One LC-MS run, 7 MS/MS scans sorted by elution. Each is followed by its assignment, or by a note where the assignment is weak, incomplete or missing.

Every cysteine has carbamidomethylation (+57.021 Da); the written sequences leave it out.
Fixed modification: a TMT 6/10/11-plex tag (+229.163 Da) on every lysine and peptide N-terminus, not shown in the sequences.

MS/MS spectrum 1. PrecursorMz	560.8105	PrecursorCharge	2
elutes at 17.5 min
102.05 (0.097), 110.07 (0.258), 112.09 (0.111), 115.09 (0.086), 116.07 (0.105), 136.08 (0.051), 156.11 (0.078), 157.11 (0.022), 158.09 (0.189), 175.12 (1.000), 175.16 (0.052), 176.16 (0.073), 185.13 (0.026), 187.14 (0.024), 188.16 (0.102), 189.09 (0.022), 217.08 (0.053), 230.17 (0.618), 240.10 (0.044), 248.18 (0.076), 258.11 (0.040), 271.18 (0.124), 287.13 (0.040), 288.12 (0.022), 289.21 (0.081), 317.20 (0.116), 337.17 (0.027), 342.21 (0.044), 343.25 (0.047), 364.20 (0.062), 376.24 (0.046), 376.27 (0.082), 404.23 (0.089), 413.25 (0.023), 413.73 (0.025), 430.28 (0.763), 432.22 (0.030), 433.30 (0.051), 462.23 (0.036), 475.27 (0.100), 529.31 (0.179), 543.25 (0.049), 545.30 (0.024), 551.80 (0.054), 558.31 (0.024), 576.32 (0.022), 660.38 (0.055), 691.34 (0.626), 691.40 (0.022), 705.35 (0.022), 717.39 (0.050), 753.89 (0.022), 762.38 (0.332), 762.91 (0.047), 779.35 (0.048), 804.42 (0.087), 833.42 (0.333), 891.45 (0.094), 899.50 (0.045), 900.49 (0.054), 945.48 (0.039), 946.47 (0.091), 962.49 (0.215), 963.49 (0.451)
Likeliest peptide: SSATDAAIR
ID confidence: secure, 99%
Lower-ranked matches: none
Formula: C43[13C]4H82N13[15N]O17; Bond coverage: 8 of 8
Fragment assignments:
102.05 (0.097) [none], 110.07 (0.258) [none], 112.09 (0.111) [immonium R-NH3], 115.09 (0.086) [none], 116.07 (0.105) [none], 136.08 (0.051) [none], 156.11 (0.078) [none], 157.11 (0.022) [y1-H2O], 158.09 (0.189) [y1-NH3], 175.12 (1.000) [y1], 175.16 (0.052) [none], 176.16 (0.073) [none], 185.13 (0.026) [int. AI], 187.14 (0.024) [none], 188.16 (0.102) [none], 189.09 (0.022) [int. TD-CO], 217.08 (0.053) [int. TD], 230.17 (0.618) [tag ion], 240.10 (0.044) [none], 248.18 (0.076) [none], 258.11 (0.040) [int. DAA], 271.18 (0.124) [y2-NH3], 287.13 (0.040) [none], 288.12 (0.022) [int. ATD], 289.21 (0.081) [a1], 317.20 (0.116) [b1], 337.17 (0.027) [none], 342.21 (0.044) [y3-NH3], 343.25 (0.047) [none], 364.20 (0.062) [none], 376.24 (0.046) [a2], 376.27 (0.082) [none], 404.23 (0.089) [b2], 413.25 (0.023) [y4-NH3], 413.73 (0.025) [none], 430.28 (0.763) [y4], 432.22 (0.030) [none], 433.30 (0.051) [none], 462.23 (0.036) [none], 475.27 (0.100) [b3], 529.31 (0.179) [none], 543.25 (0.049) [none], 545.30 (0.024) [y5], 551.80 (0.054) [prec-H2O^2], 558.31 (0.024) [b4-H2O], 576.32 (0.022) [b4], 660.38 (0.055) [none], 691.34 (0.626) [b5], 691.40 (0.022) [none], 705.35 (0.022) [none], 717.39 (0.050) [y7], 753.89 (0.022) [none], 762.38 (0.332) [b6], 762.91 (0.047) [none], 779.35 (0.048) [none], 804.42 (0.087) [y8], 833.42 (0.333) [b7], 891.45 (0.094) [none], 899.50 (0.045) [none], 900.49 (0.054) [none], 945.48 (0.039) [none], 946.47 (0.091) [none], 962.49 (0.215) [none], 963.49 (0.451) [none]

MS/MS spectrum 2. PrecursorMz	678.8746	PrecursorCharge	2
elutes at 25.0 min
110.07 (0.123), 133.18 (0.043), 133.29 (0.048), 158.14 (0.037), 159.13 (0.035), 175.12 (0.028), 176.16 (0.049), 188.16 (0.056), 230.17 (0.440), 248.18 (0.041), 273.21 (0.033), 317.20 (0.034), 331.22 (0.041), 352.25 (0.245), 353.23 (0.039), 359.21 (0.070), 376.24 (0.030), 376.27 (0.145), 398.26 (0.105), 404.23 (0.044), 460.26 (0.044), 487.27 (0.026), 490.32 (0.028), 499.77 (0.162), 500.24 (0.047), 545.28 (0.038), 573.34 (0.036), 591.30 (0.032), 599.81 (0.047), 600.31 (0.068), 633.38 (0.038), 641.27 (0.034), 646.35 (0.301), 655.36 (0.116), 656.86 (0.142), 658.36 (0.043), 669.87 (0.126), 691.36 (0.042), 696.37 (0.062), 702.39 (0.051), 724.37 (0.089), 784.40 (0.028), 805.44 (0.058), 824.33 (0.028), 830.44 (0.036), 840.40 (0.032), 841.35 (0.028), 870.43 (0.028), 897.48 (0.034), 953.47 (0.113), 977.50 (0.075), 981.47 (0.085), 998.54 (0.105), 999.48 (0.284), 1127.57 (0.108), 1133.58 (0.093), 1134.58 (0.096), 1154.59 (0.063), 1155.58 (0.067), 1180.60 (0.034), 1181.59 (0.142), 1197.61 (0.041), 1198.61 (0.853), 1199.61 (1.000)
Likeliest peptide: ETIEQEK with a sodium ion in place of a proton (+21.982 Da); the site is not settled
ID confidence: probable, 90%
Lower-ranked matches: none
Fragment assignments:
110.07 (0.123) [none], 133.18 (0.043) [none], 133.29 (0.048) [none], 158.14 (0.037) [none], 159.13 (0.035) [none], 175.12 (0.028) [none], 176.16 (0.049) [none], 188.16 (0.056) [none], 230.17 (0.440) [tag ion], 248.18 (0.041) [none], 273.21 (0.033) [none], 317.20 (0.034) [none], 331.22 (0.041) [a1], 352.25 (0.245) [none], 353.23 (0.039) [none], 359.21 (0.070) [b1], 376.24 (0.030) [none], 376.27 (0.145) [y1], 398.26 (0.105) [none], 404.23 (0.044) [none], 460.26 (0.044) [b2], 487.27 (0.026) [none], 490.32 (0.028) [none], 499.77 (0.162) [y6^2], 500.24 (0.047) [none], 545.28 (0.038) [none], 573.34 (0.036) [b3], 591.30 (0.032) [none], 599.81 (0.047) [none], 600.31 (0.068) [none], 633.38 (0.038) [none], 641.27 (0.034) [none], 646.35 (0.301) [none], 655.36 (0.116) [y3], 656.86 (0.142) [none], 658.36 (0.043) [none], 669.87 (0.126) [prec-H2O^2], 691.36 (0.042) [none], 696.37 (0.062) [none], 702.39 (0.051) [b4], 724.37 (0.089) [none], 784.40 (0.028) [y4], 805.44 (0.058) [none], 824.33 (0.028) [none], 830.44 (0.036) [b5], 840.40 (0.032) [none], 841.35 (0.028) [none], 870.43 (0.028) [none], 897.48 (0.034) [y5], 953.47 (0.113) [a6], 977.50 (0.075) [none], 981.47 (0.085) [b6], 998.54 (0.105) [y6], 999.48 (0.284) [none], 1127.57 (0.108) [none], 1133.58 (0.093) [none], 1134.58 (0.096) [none], 1154.59 (0.063) [none], 1155.58 (0.067) [none], 1180.60 (0.034) [none], 1181.59 (0.142) [none], 1197.61 (0.041) [none], 1198.61 (0.853) [none], 1199.61 (1.000) [none]

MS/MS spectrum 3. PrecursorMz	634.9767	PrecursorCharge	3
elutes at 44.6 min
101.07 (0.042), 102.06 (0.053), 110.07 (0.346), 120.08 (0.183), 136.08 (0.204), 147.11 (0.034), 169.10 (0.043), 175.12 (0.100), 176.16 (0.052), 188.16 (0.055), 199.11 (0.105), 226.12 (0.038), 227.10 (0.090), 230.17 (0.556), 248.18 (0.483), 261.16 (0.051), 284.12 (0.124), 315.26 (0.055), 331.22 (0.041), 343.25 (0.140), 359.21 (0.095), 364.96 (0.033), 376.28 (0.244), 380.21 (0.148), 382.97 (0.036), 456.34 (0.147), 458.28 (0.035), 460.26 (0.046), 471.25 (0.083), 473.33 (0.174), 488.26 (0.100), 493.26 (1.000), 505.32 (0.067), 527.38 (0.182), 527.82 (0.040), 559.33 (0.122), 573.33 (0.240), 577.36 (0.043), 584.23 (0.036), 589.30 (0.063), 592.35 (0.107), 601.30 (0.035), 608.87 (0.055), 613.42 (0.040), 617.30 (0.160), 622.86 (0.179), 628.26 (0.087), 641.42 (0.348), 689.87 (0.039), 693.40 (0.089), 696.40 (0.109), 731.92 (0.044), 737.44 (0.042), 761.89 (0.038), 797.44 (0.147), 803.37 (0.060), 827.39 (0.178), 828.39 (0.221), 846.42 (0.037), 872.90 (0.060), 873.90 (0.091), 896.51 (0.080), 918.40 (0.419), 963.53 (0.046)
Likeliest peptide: EEEWDPEYTPK + a sodium ion in place of a proton (+21.982 Da) (site open)
ID confidence: favoured, 75%
Lower-ranked matches: something unlisted (outside chance, 25%)
Fragment assignments:
101.07 (0.042) [none], 102.06 (0.053) [immonium E], 110.07 (0.346) [none], 120.08 (0.183) [none], 136.08 (0.204) [immonium Y], 147.11 (0.034) [none], 169.10 (0.043) [none], 175.12 (0.100) [none], 176.16 (0.052) [none], 188.16 (0.055) [none], 199.11 (0.105) [none], 226.12 (0.038) [none], 227.10 (0.090) [none], 230.17 (0.556) [tag ion], 248.18 (0.483) [none], 261.16 (0.051) [none], 284.12 (0.124) [none], 315.26 (0.055) [none], 331.22 (0.041) [a1], 343.25 (0.140) [none], 359.21 (0.095) [b1], 364.96 (0.033) [none], 376.28 (0.244) [y1], 380.21 (0.148) [none], 382.97 (0.036) [none], 456.34 (0.147) [none], 458.28 (0.035) [none], 460.26 (0.046) [a2], 471.25 (0.083) [none], 473.33 (0.174) [y2], 488.26 (0.100) [b2], 493.26 (1.000) [none], 505.32 (0.067) [none], 527.38 (0.182) [none], 527.82 (0.040) [none], 559.33 (0.122) [none], 573.33 (0.240) [none], 577.36 (0.043) [none], 584.23 (0.036) [none], 589.30 (0.063) [a3], 592.35 (0.107) [none], 601.30 (0.035) [none], 608.87 (0.055) [none], 613.42 (0.040) [none], 617.30 (0.160) [b3], 622.86 (0.179) [none], 628.26 (0.087) [none], 641.42 (0.348) [none], 689.87 (0.039) [none], 693.40 (0.089) [none], 696.40 (0.109) [none], 731.92 (0.044) [none], 737.44 (0.042) [y4], 761.89 (0.038) [none], 797.44 (0.147) [none], 803.37 (0.060) [b4], 827.39 (0.178) [none], 828.39 (0.221) [none], 846.42 (0.037) [none], 872.90 (0.060) [none], 873.90 (0.091) [none], 896.51 (0.080) [none], 918.40 (0.419) [none], 963.53 (0.046) [y6]

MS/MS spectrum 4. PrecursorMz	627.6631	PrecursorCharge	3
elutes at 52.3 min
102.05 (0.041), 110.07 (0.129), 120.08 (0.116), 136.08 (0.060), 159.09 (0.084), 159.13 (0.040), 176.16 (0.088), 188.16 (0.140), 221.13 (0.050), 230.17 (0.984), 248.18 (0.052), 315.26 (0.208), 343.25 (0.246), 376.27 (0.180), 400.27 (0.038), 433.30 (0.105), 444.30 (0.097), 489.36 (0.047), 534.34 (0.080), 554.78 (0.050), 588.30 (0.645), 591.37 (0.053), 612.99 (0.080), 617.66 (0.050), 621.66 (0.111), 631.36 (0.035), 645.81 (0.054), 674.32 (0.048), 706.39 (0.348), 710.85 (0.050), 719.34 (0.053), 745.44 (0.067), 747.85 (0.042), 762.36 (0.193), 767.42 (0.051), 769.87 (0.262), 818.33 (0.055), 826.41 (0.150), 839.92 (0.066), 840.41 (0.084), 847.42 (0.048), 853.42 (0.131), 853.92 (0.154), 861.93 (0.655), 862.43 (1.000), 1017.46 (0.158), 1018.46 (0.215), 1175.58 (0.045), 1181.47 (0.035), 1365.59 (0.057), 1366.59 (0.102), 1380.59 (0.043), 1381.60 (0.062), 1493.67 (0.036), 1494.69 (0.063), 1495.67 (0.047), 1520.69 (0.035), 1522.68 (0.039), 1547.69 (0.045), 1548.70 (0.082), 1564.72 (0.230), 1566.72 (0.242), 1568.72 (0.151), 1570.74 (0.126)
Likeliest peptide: none found

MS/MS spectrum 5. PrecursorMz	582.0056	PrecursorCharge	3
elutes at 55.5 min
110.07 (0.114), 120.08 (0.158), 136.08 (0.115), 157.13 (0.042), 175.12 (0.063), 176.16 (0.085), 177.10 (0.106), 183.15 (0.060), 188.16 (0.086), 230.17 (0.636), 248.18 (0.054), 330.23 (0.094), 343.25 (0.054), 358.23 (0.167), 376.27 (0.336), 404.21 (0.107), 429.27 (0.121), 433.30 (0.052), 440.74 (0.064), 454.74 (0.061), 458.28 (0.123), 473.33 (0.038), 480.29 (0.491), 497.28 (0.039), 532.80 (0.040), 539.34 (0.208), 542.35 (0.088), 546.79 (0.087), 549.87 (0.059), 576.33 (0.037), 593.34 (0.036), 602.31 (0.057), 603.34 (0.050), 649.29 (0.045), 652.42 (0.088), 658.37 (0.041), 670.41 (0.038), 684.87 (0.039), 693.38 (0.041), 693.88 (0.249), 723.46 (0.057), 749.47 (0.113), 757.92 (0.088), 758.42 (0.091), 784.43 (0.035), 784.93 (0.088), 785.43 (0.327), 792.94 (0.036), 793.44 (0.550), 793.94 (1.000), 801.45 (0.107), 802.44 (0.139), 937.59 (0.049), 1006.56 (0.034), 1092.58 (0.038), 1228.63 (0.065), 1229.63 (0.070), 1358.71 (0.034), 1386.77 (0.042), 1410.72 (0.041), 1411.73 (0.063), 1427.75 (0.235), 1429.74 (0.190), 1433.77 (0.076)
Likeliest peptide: QALQDTLALYK with a sodium ion in place of a proton (+21.982 Da); the site is not settled
ID confidence: probable, 90%
Lower-ranked matches: none
Fragment assignments:
110.07 (0.114) [none], 120.08 (0.158) [none], 136.08 (0.115) [immonium Y], 157.13 (0.042) [none], 175.12 (0.063) [none], 176.16 (0.085) [none], 177.10 (0.106) [none], 183.15 (0.060) [none], 188.16 (0.086) [none], 230.17 (0.636) [tag ion], 248.18 (0.054) [none], 330.23 (0.094) [a1], 343.25 (0.054) [none], 358.23 (0.167) [b1], 376.27 (0.336) [y1], 404.21 (0.107) [none], 429.27 (0.121) [b2], 433.30 (0.052) [none], 440.74 (0.064) [none], 454.74 (0.061) [none], 458.28 (0.123) [none], 473.33 (0.038) [none], 480.29 (0.491) [none], 497.28 (0.039) [none], 532.80 (0.040) [none], 539.34 (0.208) [y2], 542.35 (0.088) [b3], 546.79 (0.087) [none], 549.87 (0.059) [none], 576.33 (0.037) [prec-NH3^3], 593.34 (0.036) [none], 602.31 (0.057) [none], 603.34 (0.050) [none], 649.29 (0.045) [none], 652.42 (0.088) [y3], 658.37 (0.041) [y9^2], 670.41 (0.038) [b4], 684.87 (0.039) [none], 693.38 (0.041) [none], 693.88 (0.249) [none], 723.46 (0.057) [y4], 749.47 (0.113) [none], 757.92 (0.088) [none], 758.42 (0.091) [none], 784.43 (0.035) [none], 784.93 (0.088) [none], 785.43 (0.327) [none], 792.94 (0.036) [none], 793.44 (0.550) [none], 793.94 (1.000) [none], 801.45 (0.107) [none], 802.44 (0.139) [none], 937.59 (0.049) [y6], 1006.56 (0.034) [none], 1092.58 (0.038) [b8], 1228.63 (0.065) [none], 1229.63 (0.070) [none], 1358.71 (0.034) [none], 1386.77 (0.042) [y10], 1410.72 (0.041) [none], 1411.73 (0.063) [none], 1427.75 (0.235) [none], 1429.74 (0.190) [none], 1433.77 (0.076) [none]

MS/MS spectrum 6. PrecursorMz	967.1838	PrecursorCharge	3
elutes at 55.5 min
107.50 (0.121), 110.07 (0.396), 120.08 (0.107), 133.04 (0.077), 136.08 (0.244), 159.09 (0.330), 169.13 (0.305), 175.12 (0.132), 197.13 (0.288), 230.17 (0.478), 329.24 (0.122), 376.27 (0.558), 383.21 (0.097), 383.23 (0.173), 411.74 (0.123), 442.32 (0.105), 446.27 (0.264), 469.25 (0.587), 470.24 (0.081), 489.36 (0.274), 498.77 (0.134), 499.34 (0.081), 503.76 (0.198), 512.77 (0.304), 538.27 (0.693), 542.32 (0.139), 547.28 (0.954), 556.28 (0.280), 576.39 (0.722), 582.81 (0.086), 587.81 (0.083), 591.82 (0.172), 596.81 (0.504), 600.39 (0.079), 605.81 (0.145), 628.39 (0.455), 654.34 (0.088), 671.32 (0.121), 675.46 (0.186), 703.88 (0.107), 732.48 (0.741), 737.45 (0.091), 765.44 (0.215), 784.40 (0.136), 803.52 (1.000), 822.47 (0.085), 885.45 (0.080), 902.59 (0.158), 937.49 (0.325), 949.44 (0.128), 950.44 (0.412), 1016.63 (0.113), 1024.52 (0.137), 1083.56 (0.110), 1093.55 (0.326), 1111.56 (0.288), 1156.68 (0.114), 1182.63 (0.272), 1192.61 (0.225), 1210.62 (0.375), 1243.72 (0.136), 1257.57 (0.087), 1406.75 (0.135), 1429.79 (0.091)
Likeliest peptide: VLGEHGDSSVPVWSGM[+15.9949]NVAGVSLK
ID confidence: probable, 95%
Lower-ranked matches: none
Formula: C122[13C]8H209N31[15N]2O39S; Bond coverage: 20 of 23
Fragment assignments:
107.50 (0.121) [none], 110.07 (0.396) [immonium H], 120.08 (0.107) [none], 133.04 (0.077) [none], 136.08 (0.244) [none], 159.09 (0.330) [immonium W], 169.13 (0.305) [int. VP-CO], 175.12 (0.132) [none], 197.13 (0.288) [int. VP], 230.17 (0.478) [tag ion], 329.24 (0.122) [b1], 376.27 (0.558) [y1], 383.21 (0.097) [int. PVW], 383.23 (0.173) [b5^2], 411.74 (0.123) [b6^2], 442.32 (0.105) [b2], 446.27 (0.264) [none], 469.25 (0.587) [b7^2], 470.24 (0.081) [int. PVWS], 489.36 (0.274) [y2], 498.77 (0.134) [none], 499.34 (0.081) [b3], 503.76 (0.198) [b8-H2O^2], 512.77 (0.304) [b8^2], 538.27 (0.693) [none], 542.32 (0.139) [none], 547.28 (0.954) [b9-H2O^2], 556.28 (0.280) [b9^2], 576.39 (0.722) [y3], 582.81 (0.086) [none], 587.81 (0.083) [none], 591.82 (0.172) [none], 596.81 (0.504) [b10-H2O^2], 600.39 (0.079) [a4], 605.81 (0.145) [b10^2], 628.39 (0.455) [b4], 654.34 (0.088) [b11^2], 671.32 (0.121) [none], 675.46 (0.186) [y4], 703.88 (0.107) [b12^2], 732.48 (0.741) [y5], 737.45 (0.091) [a5], 765.44 (0.215) [b5], 784.40 (0.136) [none], 803.52 (1.000) [y6], 822.47 (0.085) [b6], 885.45 (0.080) [none], 902.59 (0.158) [y7], 937.49 (0.325) [b7], 949.44 (0.128) [none], 950.44 (0.412) [none], 1016.63 (0.113) [y8], 1024.52 (0.137) [b8], 1083.56 (0.110) [a9], 1093.55 (0.326) [b9-H2O], 1111.56 (0.288) [b9], 1156.68 (0.114) [y10-CH4SO], 1182.63 (0.272) [a10], 1192.61 (0.225) [b10-H2O], 1210.62 (0.375) [b10], 1243.72 (0.136) [y11-CH4SO], 1257.57 (0.087) [none], 1406.75 (0.135) [b12], 1429.79 (0.091) [y12-CH4SO]

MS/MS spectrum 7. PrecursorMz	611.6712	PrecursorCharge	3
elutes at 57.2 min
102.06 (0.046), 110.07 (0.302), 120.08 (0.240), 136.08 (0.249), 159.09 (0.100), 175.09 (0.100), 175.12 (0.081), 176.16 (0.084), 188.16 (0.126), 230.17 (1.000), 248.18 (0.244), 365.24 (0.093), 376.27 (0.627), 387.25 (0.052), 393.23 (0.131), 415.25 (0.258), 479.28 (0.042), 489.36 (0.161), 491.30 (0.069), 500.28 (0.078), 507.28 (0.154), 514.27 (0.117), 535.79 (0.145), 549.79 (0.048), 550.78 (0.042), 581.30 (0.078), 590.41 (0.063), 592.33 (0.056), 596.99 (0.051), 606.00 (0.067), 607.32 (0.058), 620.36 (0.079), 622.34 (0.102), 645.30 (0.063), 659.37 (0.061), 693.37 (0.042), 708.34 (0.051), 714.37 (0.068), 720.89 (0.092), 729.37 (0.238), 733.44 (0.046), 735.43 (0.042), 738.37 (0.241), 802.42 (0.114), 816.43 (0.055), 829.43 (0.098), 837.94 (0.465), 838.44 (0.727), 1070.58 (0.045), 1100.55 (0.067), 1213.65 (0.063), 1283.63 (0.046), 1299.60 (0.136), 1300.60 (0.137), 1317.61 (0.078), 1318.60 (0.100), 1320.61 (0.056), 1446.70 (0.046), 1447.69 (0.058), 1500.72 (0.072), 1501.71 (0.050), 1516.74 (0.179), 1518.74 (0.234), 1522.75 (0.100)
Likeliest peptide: no confident match

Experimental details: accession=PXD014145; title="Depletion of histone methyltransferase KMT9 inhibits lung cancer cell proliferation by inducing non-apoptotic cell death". Taxon: Homo sapiens. The study asks what the histone methyltransferase KMT9 does in lung cancer cells. A549 lung adenocarcinoma cells were transfected with control siRNA or siRNA against KMT9alpha (4 replicates each), and proteomes were compared by TMT multiplexing alongside RNA-Seq and functional assays. Conditions of this sample: strain: A549; material: cells; time: 3 days after transfection; medium: DMEM with 10% fetal calf serum; mixed conditions: siControl and siKMT9alpha knock-down, 4 replicates each. Enzymatic digestion was performed using trypsin. Tandem mass spectra were obtained on Q Exactive by means of HCD fragmentation.